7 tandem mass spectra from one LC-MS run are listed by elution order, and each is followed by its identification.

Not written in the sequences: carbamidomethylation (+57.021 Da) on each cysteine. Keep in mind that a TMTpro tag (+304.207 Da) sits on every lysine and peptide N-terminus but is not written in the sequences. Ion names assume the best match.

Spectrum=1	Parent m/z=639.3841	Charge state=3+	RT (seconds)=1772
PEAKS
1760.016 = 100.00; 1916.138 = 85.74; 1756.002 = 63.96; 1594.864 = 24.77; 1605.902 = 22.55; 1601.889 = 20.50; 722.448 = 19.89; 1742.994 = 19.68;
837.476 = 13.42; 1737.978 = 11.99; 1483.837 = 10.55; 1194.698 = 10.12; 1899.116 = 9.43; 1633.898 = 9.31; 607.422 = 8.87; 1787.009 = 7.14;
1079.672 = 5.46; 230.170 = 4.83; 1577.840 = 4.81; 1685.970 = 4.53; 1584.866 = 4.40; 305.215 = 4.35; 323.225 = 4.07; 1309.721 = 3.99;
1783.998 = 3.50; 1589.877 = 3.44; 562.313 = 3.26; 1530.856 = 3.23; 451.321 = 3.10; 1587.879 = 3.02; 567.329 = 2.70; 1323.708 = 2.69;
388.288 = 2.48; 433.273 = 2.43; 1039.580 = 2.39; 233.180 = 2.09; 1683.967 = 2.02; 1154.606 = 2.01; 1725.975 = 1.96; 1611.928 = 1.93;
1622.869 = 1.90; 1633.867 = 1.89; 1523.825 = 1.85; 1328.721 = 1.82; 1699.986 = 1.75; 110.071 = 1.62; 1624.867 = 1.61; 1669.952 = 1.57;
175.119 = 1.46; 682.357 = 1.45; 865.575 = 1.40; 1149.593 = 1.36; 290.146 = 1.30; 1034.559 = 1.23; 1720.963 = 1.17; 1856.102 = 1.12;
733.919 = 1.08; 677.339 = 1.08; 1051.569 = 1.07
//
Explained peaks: 451.321 (y1 +K), 607.422 (y2 +R), 722.448 (y3 +D), 837.476 (y4 +D), 1051.569 (y6 +VD), 433.273 (b1 +Q), 865.575 (b2 +K), 1079.672 (b4 +VD), 1194.698 (b5 +D), 1309.721 (b6 +D), 1916.138 (precursor), 305.215 (whole tag)
Possible sequences:
* QKVDDDRK (fairly high, 90%)
Modified residues: only the fixed ones
Bond coverage: 6 of 7
Source protein: Cullin-3 (Cul3, B5DF89)
Residues: 693-700

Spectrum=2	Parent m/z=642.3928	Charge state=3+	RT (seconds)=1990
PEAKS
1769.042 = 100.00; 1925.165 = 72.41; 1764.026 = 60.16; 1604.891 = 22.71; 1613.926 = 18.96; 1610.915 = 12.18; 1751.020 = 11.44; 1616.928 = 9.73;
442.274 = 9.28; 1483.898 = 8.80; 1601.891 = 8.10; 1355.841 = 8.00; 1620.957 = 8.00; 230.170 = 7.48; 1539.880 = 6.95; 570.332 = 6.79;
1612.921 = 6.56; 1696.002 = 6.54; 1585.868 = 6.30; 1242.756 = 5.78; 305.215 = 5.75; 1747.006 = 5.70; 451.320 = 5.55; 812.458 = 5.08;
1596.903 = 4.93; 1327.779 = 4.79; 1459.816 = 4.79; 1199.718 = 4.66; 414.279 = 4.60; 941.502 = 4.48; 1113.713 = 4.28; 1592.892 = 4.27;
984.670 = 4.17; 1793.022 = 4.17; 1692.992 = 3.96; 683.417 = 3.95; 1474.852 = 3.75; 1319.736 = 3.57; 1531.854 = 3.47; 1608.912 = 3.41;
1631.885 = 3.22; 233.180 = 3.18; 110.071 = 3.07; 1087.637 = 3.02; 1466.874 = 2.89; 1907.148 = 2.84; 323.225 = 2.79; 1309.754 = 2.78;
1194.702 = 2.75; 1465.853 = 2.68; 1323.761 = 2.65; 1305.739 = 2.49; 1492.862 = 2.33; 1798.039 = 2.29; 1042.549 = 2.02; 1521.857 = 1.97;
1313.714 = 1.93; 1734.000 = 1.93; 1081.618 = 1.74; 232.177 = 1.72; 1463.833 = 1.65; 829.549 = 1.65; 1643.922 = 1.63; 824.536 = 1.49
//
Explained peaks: 451.320 (y1 +K), 984.670 (y3 +TK), 1113.713 (y4 +E), 1242.756 (y5 +E), 1355.841 (y6 +L), 1483.898 (y7 +Q), 442.274 (b1 +H), 570.332 (b2 +Q), 683.417 (b3 +L), 812.458 (b4 +E), 941.502 (b5 +E), 1042.549 (b6 +T), 1474.852 (b7 +K), 1466.874 (y7-NH3), 414.279 (a1), 1925.165 (precursor), 110.071 (H immonium), 305.215 (whole tag)
Possible sequences:
* HQLEETKK (high, 99%)
Modified residues: only the fixed ones
Bond coverage: 7 of 7
Source protein: Oxysterol-binding protein (Osbp, D4A9D8)
Residues: 394-401

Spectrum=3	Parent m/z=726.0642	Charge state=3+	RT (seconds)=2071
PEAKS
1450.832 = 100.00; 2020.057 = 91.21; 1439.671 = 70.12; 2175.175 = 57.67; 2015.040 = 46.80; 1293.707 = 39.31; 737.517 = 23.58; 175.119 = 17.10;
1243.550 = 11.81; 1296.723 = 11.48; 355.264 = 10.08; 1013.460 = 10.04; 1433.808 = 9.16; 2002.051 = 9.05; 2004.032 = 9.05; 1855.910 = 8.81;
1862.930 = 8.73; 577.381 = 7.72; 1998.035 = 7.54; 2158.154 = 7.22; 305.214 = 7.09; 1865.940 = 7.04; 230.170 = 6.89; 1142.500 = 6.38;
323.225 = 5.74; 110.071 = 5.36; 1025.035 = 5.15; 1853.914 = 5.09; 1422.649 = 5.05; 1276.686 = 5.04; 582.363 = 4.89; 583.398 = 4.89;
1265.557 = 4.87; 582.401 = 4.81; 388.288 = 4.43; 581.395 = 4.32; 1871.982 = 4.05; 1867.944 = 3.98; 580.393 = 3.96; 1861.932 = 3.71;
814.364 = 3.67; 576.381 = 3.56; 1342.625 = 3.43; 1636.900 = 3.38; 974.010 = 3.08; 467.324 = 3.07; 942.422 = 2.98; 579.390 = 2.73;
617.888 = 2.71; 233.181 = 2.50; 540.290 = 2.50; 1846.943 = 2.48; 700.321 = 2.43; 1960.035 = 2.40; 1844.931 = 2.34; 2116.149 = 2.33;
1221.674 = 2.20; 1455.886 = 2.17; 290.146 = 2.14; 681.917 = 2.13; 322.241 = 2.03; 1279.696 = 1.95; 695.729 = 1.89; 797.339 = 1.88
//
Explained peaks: 175.119 (y1 +R), 290.146 (y2 +D), 540.290 (y4 +HL), 700.321 (y5 +C), 814.364 (y6 +N), 942.422 (y7 +Q), 1013.460 (y8 +A), 1142.500 (y9 +E), 1243.550 (y10 +T), 1342.625 (y11 +V), 1439.671 (y12 +P), 737.517 (b1 +K), 467.324 (b3^2 +PV), 582.363 (b5^2 +TE), 617.888 (b6^2 +A), 681.917 (b7^2 +Q), 1636.900 (b9 +NC), 797.339 (y6-NH3), 1422.649 (y12-NH3), 110.071 (H immonium), 305.214 (whole tag)
Possible sequences:
* KPVTEAQNCHLDR (high, 99%)
Modified residues: only the fixed ones
Bond coverage: 11 of 12

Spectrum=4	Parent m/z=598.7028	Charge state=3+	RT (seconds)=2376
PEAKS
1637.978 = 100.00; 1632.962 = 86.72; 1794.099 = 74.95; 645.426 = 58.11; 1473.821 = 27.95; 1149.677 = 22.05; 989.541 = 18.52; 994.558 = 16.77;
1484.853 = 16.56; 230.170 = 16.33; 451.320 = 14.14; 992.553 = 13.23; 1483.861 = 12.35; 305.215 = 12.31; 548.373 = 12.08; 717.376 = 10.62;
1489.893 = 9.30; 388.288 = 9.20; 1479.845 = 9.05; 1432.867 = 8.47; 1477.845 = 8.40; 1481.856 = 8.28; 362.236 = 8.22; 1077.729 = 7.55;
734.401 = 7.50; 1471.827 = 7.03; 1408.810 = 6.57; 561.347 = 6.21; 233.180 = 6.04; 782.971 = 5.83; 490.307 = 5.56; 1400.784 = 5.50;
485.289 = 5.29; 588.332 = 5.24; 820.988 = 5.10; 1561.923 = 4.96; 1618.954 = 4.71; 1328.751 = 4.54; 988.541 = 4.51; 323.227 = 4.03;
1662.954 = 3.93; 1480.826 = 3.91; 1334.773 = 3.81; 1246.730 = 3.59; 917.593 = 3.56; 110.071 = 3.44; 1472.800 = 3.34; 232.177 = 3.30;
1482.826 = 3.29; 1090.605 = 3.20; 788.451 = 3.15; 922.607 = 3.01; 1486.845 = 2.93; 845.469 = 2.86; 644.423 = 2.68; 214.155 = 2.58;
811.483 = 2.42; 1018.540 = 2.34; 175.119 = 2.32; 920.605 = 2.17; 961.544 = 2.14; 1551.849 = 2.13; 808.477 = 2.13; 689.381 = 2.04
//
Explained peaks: 451.320 (y1 +K), 548.373 (y2 +P), 645.426 (y3 +P), 1077.729 (y4 +K), 1432.867 (y7 +PEE), 362.236 (b1 +G), 588.332 (b3 +PE), 717.376 (b4 +E), 1149.677 (b5 +K), 1246.730 (b6 +P), 689.381 (a4), 1794.099 (precursor), 788.451 (int(PEEK)), 305.215 (whole tag)
Possible sequences:
* GPEEKPPK (high, 99%)
Modified residues: only the fixed ones
Bond coverage: 6 of 7
Source protein: PC4 and SFRS1-interacting protein (Psip1, Q812D1)
Residues: 220-227

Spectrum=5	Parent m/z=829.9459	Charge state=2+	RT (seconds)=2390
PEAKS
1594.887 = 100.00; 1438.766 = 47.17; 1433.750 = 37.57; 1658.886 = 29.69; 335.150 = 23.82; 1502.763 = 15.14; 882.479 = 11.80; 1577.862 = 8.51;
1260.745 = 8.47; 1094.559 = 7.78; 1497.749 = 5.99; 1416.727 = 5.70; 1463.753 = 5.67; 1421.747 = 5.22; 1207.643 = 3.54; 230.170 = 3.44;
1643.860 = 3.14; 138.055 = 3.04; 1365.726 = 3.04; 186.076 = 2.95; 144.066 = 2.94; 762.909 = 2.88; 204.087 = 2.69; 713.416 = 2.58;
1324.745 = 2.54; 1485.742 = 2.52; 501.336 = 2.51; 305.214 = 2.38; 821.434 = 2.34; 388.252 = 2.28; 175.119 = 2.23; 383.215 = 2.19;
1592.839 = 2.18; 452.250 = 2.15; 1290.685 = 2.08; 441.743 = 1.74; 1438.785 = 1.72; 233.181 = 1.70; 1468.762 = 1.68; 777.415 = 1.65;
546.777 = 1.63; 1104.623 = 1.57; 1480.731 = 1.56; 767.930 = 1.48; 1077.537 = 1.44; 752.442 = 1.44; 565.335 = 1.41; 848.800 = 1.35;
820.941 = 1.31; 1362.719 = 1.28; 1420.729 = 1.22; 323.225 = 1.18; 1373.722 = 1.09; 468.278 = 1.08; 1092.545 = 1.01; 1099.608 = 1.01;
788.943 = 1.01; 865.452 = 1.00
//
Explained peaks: 175.119 (y1 +R), 335.150 (y2 +C), 882.479 (y4 +KD), 441.743 (y4^2), 1094.559 (y6 +PD), 1207.643 (y7 +L), 452.250 (b1 +M(+15.99)), 565.335 (b2 +L), 777.415 (b4 +PD), 1324.745 (b6 +KD), 865.452 (y4-NH3), 1077.537 (y6-NH3), 501.336 (b2-CH4SO), 713.416 (b4-CH4SO), 1260.745 (b6-CH4SO), 820.941 (precursor-H2O^2), 821.434 (precursor-NH3^2), 1658.886 (precursor), 305.214 (whole tag)
Possible sequences:
* M(+15.99)LPDKDCR (high, 99%)
Modified residues: oxidation on M1
Bond coverage: 5 of 7

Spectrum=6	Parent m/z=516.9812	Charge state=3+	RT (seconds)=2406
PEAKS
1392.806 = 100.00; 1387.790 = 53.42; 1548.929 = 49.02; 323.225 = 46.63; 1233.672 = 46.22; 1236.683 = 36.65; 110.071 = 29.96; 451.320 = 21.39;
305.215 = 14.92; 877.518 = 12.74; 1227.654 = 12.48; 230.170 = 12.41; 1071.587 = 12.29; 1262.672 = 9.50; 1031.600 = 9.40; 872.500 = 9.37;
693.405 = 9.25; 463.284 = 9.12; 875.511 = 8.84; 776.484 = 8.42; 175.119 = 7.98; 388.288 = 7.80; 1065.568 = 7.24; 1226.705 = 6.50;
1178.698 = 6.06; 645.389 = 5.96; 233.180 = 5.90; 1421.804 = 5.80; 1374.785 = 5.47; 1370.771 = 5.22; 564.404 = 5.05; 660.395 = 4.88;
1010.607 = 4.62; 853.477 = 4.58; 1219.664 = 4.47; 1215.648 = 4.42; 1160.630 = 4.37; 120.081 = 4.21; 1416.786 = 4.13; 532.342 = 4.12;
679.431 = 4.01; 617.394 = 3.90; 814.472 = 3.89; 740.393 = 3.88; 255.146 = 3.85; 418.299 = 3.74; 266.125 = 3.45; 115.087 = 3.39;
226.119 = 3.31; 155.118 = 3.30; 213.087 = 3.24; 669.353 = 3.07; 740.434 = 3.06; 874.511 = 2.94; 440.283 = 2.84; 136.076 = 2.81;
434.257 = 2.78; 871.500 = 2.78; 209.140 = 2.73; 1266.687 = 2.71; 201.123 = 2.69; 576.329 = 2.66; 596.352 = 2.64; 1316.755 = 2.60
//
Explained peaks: 175.119 (y1 +R), 596.352 (y6), 693.405 (y7 +P), 1031.600 (y11), 1010.607 (b8), 1178.698 (b10 +PA), 255.146 (y2-NH3), 740.434 (b5-NH3), 1548.929 (precursor), 305.215 (whole tag)
Possible sequences:
* GRPAAVPGPAVPR (fairly high, 90%)
Modified residues: only the fixed ones
Bond coverage: 6 of 12
Source protein: Melanoma-associated antigen E1 (Magee1, A1A5P9)
Residues: 25-37

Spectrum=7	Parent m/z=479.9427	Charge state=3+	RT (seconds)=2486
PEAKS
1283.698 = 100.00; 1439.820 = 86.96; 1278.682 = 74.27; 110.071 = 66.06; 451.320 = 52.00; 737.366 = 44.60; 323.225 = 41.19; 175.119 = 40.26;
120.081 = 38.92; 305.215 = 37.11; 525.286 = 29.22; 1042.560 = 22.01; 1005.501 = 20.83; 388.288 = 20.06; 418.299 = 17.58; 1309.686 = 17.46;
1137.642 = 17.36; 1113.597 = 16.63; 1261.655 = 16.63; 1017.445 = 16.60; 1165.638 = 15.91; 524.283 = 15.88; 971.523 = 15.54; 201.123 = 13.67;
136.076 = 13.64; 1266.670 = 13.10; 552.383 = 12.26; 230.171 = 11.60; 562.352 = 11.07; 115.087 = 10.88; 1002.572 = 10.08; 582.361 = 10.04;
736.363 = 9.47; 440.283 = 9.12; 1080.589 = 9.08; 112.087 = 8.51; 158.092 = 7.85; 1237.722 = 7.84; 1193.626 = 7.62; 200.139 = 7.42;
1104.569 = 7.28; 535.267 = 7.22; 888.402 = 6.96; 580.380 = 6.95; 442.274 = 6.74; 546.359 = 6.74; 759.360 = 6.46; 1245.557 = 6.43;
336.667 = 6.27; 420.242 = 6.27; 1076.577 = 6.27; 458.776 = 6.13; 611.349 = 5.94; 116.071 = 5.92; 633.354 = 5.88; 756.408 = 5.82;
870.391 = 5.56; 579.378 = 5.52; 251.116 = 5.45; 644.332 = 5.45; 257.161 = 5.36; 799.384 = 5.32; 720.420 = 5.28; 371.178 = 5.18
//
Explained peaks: 175.119 (y1 +R), 524.283 (y4 +SYV), 736.363 (y6 +PD), 418.299 (b1 +L), 546.359 (b2 +Q), 158.092 (y1-NH3), 257.161 (y2-NH3), 112.087 (R-NH3 immonium), 136.076 (Y immonium), 305.215 (whole tag)
Possible sequences:
* LQRPDSYVR (fairly high, 90%)
Modified residues: only the fixed ones
Bond coverage: 5 of 8
Source protein: (Lyso)-N-acylphosphatidylethanolamine lipase (Abhd4, A0A8I6ADA8)
Residues: 339-347

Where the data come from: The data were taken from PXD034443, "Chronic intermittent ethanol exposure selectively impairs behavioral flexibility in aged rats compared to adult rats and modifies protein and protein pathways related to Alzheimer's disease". Sampled organism(s): Rattus norvegicus. Digestion protease: trypsin. The instrument used was Q Exactive HF.